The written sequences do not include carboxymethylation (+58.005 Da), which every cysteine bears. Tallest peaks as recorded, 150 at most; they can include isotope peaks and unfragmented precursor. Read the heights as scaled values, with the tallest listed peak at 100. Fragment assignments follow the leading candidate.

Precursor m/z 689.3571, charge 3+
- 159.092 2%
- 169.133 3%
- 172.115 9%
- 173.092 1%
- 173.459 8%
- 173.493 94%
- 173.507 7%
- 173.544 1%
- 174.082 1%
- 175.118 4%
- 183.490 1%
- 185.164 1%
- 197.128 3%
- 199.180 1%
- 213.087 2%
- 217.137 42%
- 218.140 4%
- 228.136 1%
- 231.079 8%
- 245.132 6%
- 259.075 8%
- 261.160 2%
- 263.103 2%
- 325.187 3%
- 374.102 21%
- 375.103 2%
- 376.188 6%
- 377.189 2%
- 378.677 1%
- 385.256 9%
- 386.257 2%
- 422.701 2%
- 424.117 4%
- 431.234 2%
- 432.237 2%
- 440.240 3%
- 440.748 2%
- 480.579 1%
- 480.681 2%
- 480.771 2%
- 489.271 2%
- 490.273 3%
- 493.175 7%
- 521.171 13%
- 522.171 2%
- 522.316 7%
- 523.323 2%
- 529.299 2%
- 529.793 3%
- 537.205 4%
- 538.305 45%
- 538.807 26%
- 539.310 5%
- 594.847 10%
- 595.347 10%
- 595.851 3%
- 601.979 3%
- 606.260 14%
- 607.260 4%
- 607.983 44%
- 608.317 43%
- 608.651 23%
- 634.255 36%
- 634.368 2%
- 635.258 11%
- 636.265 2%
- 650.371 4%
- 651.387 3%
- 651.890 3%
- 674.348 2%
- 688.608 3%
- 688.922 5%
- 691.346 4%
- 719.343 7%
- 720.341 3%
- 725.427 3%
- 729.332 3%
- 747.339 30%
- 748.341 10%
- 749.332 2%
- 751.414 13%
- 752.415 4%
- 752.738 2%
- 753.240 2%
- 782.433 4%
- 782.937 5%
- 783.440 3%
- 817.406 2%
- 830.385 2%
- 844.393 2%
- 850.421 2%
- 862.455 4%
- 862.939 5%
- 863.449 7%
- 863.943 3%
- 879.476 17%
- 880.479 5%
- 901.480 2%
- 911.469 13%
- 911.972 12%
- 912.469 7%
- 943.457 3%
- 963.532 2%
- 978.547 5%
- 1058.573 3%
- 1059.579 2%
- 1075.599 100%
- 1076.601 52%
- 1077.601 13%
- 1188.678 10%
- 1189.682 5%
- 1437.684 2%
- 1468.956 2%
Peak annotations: 175.118: y1 | 385.256: y3 | 522.316: y4 | 650.371: y5 | 751.414: y6 | 879.476: y7 | 440.240: y7++ | 978.547: y8 | 1075.599: y9 | 538.305: y9++ | 1188.678: y10 | 594.847: y10++ | 651.387: y11++ | 782.433: y13++ | 862.939: y14++ | 911.469: y15++ | 607.983: y15+++ | 245.132: b2 | 862.455: y7-NH3 | 431.234: y7-H2O++ | 480.771: y8-H2O++ | 1058.573: y9-NH3 | 529.299: y9-H2O++ | 529.793: y9-NH3++ | 217.137: a2 | 169.133: PV-CO internal | 197.128: PV internal | 228.136: VQ internal | 231.079: PC-CO internal | 259.075: PC internal | 261.160: FL internal | 263.103: DF internal | 325.187: PVQ internal | 374.102: PCD internal | 376.188: DFL internal | 424.117: CDF internal | 489.271: DFLI internal | 521.171: PCDF internal | 634.255: PCDFL internal | 747.339: PCDFLI internal | 218.140: a2 M+1 | 375.103: PCD internal M+1 | 377.189: DFL internal M+1 | 386.257: y3 M+1 | 522.171: PCDF internal M+1 | 523.323: y4 M+1 | 538.807: y9++ M+1 | 539.310: y9++ M+2 | 595.347: y10++ M+1 | 595.851: y10++ M+2 | 608.317: y15+++ M+1 | 608.651: y15+++ M+2 | 635.258: PCDFL internal M+1 | 636.265: PCDFL internal M+2 | 651.890: y11++ M+1 | 748.341: PCDFLI internal M+1 | 752.415: y6 M+1 | 782.937: y13++ M+1 | 783.440: y13++ M+2 | 880.479: y7 M+1 | 911.972: y15++ M+1 | 912.469: y15++ M+2 | 1059.579: y9-NH3 M+1 | 1076.601: y9 M+1 | 1077.601: y9 M+2 | 1189.682: y10 M+1
First choice: MIPCDFLIPVQTQHPIR
How sure: confident
PTMs: only the fixed ones
Formula: C93H148N24O25S2
Calculated mass: 2065.0489 Da
Precursor mass error: +0.3 ppm
Matched intensity: 76%
Backbone bonds with an ion: 13 of 16
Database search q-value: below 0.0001
Residues whose order the peaks leave open: M1-I2, D5-F6, P15-I16

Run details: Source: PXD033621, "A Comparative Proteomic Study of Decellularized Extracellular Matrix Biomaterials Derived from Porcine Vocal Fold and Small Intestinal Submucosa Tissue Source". Sampled organism(s): Sus scrofa. Experimental condition: material: vocal fold; treatment: native (not decellularized). Digestion was done with trypsin. The measurements were made on Orbitrap Fusion.